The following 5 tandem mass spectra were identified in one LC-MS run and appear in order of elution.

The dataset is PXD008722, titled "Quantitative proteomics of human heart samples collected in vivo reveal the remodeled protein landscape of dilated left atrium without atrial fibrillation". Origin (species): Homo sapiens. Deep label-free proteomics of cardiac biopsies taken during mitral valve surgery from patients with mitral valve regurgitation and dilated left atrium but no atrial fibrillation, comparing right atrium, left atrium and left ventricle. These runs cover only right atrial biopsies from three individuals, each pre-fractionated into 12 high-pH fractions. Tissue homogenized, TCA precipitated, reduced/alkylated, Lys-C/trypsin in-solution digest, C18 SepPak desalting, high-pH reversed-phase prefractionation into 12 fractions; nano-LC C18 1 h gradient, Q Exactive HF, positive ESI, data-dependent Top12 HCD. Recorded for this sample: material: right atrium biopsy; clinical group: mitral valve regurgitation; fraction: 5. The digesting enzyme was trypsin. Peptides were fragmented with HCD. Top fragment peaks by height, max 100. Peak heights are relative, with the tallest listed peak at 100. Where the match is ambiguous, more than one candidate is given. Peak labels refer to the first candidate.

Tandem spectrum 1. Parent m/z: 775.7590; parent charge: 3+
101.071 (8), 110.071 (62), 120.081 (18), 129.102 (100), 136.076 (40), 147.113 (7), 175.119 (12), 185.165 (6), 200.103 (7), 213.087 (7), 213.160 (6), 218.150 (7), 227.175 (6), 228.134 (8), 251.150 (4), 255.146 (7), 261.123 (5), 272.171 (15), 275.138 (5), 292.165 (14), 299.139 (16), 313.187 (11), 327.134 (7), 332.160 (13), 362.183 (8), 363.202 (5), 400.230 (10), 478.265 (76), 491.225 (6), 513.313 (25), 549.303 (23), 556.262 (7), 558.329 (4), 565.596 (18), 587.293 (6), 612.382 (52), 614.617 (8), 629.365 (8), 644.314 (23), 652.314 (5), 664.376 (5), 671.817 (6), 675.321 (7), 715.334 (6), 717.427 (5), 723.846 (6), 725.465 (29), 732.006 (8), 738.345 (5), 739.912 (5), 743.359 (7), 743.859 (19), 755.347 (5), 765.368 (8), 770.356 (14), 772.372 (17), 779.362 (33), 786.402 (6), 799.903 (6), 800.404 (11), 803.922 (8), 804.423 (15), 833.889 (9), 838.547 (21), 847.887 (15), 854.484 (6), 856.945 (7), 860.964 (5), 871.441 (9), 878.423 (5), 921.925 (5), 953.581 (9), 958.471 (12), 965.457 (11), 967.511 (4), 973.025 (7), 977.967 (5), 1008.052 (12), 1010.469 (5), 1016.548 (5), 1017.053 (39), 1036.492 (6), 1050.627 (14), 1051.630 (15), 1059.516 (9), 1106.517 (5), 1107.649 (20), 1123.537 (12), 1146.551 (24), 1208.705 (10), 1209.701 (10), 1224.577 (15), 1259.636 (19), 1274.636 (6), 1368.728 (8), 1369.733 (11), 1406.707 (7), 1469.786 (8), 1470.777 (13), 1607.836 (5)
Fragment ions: 101.071 -> imm. Q; 110.071 -> imm. H; 136.076 -> imm. Y; 175.119 -> y1; 255.146 -> y2-NH3; 272.171 -> y2; 275.138 -> b2-NH3; 292.165 -> b2; 313.187 -> int AQL; 363.202 -> b3; 400.230 -> y3; 513.313 -> y4; 612.382 -> y5; 717.427 -> b6; 725.465 -> y6; 743.359 -> b13(2+); 743.859 -> b13(2+) iso1; 799.903 -> b14(2+); 800.404 -> b14(2+) iso1; 803.922 -> y14(2+); 804.423 -> y14(2+) iso1; 838.547 -> y7; 854.484 -> b7; 953.581 -> y8; 1016.548 -> y18(2+); 1017.053 -> y18(2+) iso1; 1050.627 -> y9; 1051.630 -> y9 iso1; 1107.649 -> y10; 1208.705 -> y11; 1209.701 -> y11 iso1; 1368.728 -> y12; 1369.733 -> y12 iso1; 1469.786 -> y13; 1470.777 -> y13 iso1
Match: YKAQLLHTC[+57.0215]TGPDLIVLQPR isolated at M+2
Estimated confidence: secure
Also possible: n/a
Formula: C104H171N29O29S | Bonds covered: 16 of 19 | Organism: Homo sapiens | Neutral mass: 2324.255 Da (M+2 peak)

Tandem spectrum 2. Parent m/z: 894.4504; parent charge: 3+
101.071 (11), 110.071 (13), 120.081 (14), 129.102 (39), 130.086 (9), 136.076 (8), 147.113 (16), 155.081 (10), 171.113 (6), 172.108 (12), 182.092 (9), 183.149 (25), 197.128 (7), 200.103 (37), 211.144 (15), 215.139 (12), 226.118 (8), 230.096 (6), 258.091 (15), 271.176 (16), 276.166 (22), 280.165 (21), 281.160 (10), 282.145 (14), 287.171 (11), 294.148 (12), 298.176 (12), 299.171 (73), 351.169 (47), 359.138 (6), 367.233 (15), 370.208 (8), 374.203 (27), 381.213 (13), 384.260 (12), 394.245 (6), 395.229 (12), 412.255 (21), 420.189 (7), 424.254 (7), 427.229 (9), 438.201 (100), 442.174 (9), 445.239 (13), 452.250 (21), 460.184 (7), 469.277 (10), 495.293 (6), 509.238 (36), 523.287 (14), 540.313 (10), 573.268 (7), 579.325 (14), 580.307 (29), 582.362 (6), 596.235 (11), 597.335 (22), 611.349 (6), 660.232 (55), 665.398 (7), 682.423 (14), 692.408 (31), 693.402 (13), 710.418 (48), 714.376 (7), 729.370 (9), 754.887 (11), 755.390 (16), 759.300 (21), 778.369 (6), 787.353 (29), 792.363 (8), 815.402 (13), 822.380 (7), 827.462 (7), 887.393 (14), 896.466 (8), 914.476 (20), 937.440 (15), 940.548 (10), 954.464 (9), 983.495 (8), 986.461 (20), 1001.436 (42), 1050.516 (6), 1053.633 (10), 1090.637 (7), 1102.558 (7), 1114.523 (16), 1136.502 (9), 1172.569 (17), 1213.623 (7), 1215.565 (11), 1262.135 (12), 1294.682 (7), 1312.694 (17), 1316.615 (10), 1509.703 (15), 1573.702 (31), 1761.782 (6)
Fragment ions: 101.071 -> a1; 129.102 -> y1-H2O; 130.086 -> y1-NH3; 147.113 -> y1; 171.113 -> int AV; 172.108 -> a2; 182.092 -> b2-H2O; 183.149 -> int LP-CO; 197.128 -> int TI-H2O; 200.103 -> b2; 211.144 -> int LP; 215.139 -> int TI; 230.096 -> int PC[+57.0215]-CO; 258.091 -> int PC[+57.0215]; 271.176 -> a3; 280.165 -> int PIS-H2O; 281.160 -> b3-H2O; 282.145 -> b3-NH3; 287.171 -> y3-CH4SO; 294.148 -> y2; 298.176 -> int PIS; 299.171 -> b3; 351.169 -> y3; 359.138 -> int TPC[+57.0215]; 374.203 -> y4-CH4SO; 384.260 -> a4; 394.245 -> b4-H2O; 395.229 -> b4-NH3; 412.255 -> b4; 420.189 -> y4-H2O; 438.201 -> y4; 445.239 -> y5-CH4SO; 452.250 -> b5-NH3; 460.184 -> int TPC[+57.0215]T; 469.277 -> b5; 509.238 -> y5; 523.287 -> b6-NH3; 540.313 -> b6; 573.268 -> int PC[+57.0215]TTI; 579.325 -> b7-H2O; 580.307 -> b7-NH3; 596.235 -> y6-CH4SO; 597.335 -> b7; 660.232 -> y6; 682.423 -> a8; 692.408 -> b8-H2O; 710.418 -> b8; 759.300 -> y7; 787.353 -> y14(2+); 887.393 -> y8; 937.440 -> y9-CH4SO; 954.464 -> y18-CH4SO(2+); 986.461 -> y18(2+); 1001.436 -> y9; 1050.516 -> y10-CH4SO; 1114.523 -> y10; 1215.565 -> y11; 1316.615 -> y12; 1509.703 -> y14-CH4SO; 1573.702 -> y14; 1761.782 -> y16
Match: QAVLGAGLPISTPC[+57.0215]TTINKVC[+47.9847]ASGM[+15.9949]K
Estimated confidence: probable
Also possible: n/a
Formula: C111H193N31O39S3 | Bonds covered: 21 of 25 | Organism: Homo sapiens | Neutral mass: 2680.329 Da

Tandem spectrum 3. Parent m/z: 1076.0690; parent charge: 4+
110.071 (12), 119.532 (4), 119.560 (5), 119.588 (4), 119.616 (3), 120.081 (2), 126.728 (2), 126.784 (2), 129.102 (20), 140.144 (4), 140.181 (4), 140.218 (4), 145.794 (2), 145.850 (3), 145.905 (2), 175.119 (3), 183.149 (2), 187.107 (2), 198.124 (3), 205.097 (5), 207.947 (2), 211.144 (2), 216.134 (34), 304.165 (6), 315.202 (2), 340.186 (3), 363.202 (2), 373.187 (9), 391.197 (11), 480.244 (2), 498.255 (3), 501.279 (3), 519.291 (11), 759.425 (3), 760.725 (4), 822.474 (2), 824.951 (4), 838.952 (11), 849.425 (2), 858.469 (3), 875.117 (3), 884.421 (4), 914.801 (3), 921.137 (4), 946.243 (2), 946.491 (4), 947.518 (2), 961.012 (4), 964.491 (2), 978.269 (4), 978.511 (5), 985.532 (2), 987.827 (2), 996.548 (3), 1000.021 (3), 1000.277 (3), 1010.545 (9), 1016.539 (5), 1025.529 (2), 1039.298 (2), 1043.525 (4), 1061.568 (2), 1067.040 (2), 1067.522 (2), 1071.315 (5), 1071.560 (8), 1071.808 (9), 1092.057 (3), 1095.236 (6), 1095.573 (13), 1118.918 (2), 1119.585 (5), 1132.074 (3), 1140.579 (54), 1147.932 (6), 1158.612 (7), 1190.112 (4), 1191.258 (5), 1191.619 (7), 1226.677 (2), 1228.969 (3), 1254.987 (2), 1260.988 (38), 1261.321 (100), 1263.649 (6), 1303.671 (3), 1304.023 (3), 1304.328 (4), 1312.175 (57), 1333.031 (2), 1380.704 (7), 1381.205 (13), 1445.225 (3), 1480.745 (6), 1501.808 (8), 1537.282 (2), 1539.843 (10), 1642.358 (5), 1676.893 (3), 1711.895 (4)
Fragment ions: 110.071 -> imm. H; 120.081 -> imm. F; 175.119 -> y1; 183.149 -> int PL-CO; 187.107 -> int VS; 198.124 -> int SK-H2O; 205.097 -> b2; 211.144 -> int PL; 216.134 -> int SK; 304.165 -> b3; 315.202 -> int VSK; 340.186 -> int PLE; 363.202 -> a4; 373.187 -> b4-H2O; 391.197 -> b4; 498.255 -> int PLESA; 501.279 -> b5-H2O; 519.291 -> b5; 760.725 -> y21(3+); 838.952 -> b16(2+); 849.425 -> y8; 858.469 -> b8; 875.117 -> y24(3+); 961.012 -> b18(2+); 964.491 -> y17(2+); 1010.545 -> b19(2+); 1016.539 -> b10; 1043.525 -> y19(2+); 1071.315 -> p-NH3(4+); 1071.560 -> p-NH3(4+) iso1; 1071.808 -> p-NH3(4+) iso2; 1092.057 -> y20(2+); 1095.236 -> y30(3+); 1095.573 -> b11-H2O; 1118.918 -> y31(3+); 1132.074 -> y21-NH3(2+); 1140.579 -> y21(2+); 1147.932 -> y32(3+); 1190.112 -> y22(2+); 1226.677 -> b12; 1260.988 -> y35(3+); 1261.321 -> y35(3+) iso1; 1263.649 -> y23(2+); 1312.175 -> y24(2+); 1380.704 -> y25(2+); 1381.205 -> y25(2+) iso1; 1445.225 -> y26(2+); 1480.745 -> y27(2+); 1537.282 -> y28(2+); 1539.843 -> b15; 1642.358 -> y30(2+); 1676.893 -> b16
Match: FGVSKPLESAPIIAEHPFVPPSAPTRPEVYHVSANAMSIR isolated at M+2
Estimated confidence: secure
Also possible: n/a
Formula: C196H304N52O55S | Bonds covered: 20 of 39 | Organism: Homo sapiens | Neutral mass: 4300.247 Da (M+2 peak)

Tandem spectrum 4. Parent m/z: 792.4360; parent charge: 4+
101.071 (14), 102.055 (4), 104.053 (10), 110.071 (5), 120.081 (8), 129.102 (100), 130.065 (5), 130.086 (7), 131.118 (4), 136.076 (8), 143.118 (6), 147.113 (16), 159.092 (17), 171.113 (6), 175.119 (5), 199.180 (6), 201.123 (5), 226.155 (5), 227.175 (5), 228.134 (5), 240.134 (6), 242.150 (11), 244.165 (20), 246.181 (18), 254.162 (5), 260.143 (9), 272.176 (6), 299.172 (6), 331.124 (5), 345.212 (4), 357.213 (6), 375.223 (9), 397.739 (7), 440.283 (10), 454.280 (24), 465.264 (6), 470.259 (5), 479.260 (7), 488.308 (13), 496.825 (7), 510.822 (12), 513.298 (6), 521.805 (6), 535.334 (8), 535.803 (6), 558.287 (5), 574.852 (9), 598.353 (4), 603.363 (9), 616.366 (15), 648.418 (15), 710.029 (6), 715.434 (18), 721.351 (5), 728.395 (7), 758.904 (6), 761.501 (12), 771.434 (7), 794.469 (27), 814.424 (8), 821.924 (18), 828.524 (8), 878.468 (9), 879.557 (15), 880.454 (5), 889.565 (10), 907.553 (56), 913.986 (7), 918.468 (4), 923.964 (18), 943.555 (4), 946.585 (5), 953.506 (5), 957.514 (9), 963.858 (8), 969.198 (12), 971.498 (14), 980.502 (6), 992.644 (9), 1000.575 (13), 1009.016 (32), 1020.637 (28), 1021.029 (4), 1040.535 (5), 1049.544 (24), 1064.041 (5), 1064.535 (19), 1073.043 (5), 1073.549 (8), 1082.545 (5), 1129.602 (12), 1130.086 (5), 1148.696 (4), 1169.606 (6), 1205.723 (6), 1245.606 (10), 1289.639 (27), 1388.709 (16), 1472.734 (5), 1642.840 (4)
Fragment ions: 101.071 -> imm. Q; 102.055 -> imm. E; 104.053 -> imm. M; 129.102 -> y1-H2O; 130.086 -> y1-NH3; 143.118 -> int GL-CO; 147.113 -> y1; 171.113 -> int GL; 199.180 -> int IL-CO; 201.123 -> int LS; 226.155 -> int KP; 227.175 -> int IL; 228.134 -> int VQ; 242.150 -> int LQ; 246.181 -> y2; 254.162 -> int PR; 260.143 -> b2; 299.172 -> int LQG; 331.124 -> int SDQ; 357.213 -> y3-H2O; 375.223 -> y3; 397.739 -> b7(2+); 454.280 -> b8(2+); 470.259 -> int VQLE; 488.308 -> y4; 510.822 -> b9(2+); 513.298 -> b4; 535.334 -> int PRPIA; 574.852 -> b10(2+); 598.353 -> y5-H2O; 603.363 -> b11(2+); 616.366 -> y5; 648.418 -> int PRPIAI; 715.434 -> y6; 758.904 -> y13(2+); 794.469 -> b7; 814.424 -> y14-NH3(2+); 828.524 -> y7; 879.557 -> a8; 880.454 -> y15(2+); 907.553 -> b8; 923.964 -> y16(2+); 969.198 -> y26(3+); 971.498 -> y17-H2O(2+); 980.502 -> y17(2+); 992.644 -> a9; 1000.575 -> y9; 1009.016 -> y18(2+); 1020.637 -> b9; 1064.041 -> y19-H2O(2+); 1064.535 -> y19-NH3(2+); 1073.043 -> y19(2+); 1073.549 -> y19(2+) iso1; 1129.602 -> y10; 1148.696 -> b10; 1205.723 -> b11; 1289.639 -> y11; 1388.709 -> y12
Match: MKPRPIAILQGLSDQKVC[+57.0215]EGDIVQLEVK isolated at M+2
Estimated confidence: secure
Also possible: n/a
Formula: C138H238N38O42S2 | Bonds covered: 21 of 27 | Organism: Homo sapiens | Neutral mass: 3165.715 Da (M+2 peak)

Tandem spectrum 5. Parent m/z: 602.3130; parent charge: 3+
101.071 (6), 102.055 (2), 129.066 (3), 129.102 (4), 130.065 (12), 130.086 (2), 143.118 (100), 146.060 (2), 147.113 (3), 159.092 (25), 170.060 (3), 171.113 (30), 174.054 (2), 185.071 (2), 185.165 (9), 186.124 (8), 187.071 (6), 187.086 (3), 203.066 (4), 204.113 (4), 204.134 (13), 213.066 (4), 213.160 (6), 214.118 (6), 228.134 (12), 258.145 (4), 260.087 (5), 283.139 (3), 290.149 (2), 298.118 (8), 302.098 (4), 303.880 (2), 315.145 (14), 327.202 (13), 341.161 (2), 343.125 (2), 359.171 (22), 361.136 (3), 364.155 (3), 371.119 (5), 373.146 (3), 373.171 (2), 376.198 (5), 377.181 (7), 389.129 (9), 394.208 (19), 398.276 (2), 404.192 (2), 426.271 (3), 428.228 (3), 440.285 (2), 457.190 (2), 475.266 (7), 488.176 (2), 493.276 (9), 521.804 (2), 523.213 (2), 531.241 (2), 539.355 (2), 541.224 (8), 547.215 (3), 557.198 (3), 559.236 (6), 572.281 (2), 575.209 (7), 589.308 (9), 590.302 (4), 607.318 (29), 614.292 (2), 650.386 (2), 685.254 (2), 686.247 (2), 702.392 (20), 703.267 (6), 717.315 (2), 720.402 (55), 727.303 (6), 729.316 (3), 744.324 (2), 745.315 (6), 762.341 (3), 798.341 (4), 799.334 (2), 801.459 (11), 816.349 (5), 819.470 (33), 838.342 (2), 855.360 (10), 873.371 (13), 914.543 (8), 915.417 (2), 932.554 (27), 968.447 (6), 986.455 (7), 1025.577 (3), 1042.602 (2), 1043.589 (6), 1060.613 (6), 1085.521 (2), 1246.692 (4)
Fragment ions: 101.071 -> imm. Q; 102.055 -> imm. E; 129.102 -> y1-H2O; 130.086 -> y1-NH3; 143.118 -> a2; 147.113 -> y1; 159.092 -> imm. W; 171.113 -> b2; 185.165 -> int LV-CO; 186.124 -> y2-H2O; 187.071 -> int GE; 203.066 -> int SD; 204.134 -> y2; 213.160 -> int LV; 214.118 -> int NV; 228.134 -> int LN; 258.145 -> b3; 260.087 -> int SDG; 290.149 -> int VW[+3.9949]; 302.098 -> int DGE; 315.145 -> int WQ; 327.202 -> int VLN; 373.171 -> b4; 376.198 -> y3-H2O; 377.181 -> y3-NH3; 389.129 -> int SDGE; 394.208 -> y3; 404.192 -> int NVW[+3.9949]; 426.271 -> int VLNV; 428.228 -> int WQL; 440.285 -> int LVLN; 475.266 -> y4-H2O; 488.176 -> int DGEW; 493.276 -> y4; 531.241 -> a6; 541.224 -> b6-H2O; 559.236 -> b6; 607.318 -> y5; 717.315 -> a7; 720.402 -> y6; 727.303 -> b7-H2O; 745.315 -> b7; 819.470 -> y7; 855.360 -> b8-H2O; 873.371 -> b8; 932.554 -> y8; 968.447 -> b9-H2O; 986.455 -> b9; 1043.589 -> y9-NH3; 1060.613 -> y9; 1085.521 -> b10; 1246.692 -> y10
Match: GLSDGEWQLVLNVW[+3.9949]GK
Estimated confidence: probable
Also possible: n/a
Formula: C82H125N21O25 | Bonds covered: 13 of 15 | Organism: Homo sapiens | Neutral mass: 1803.917 Da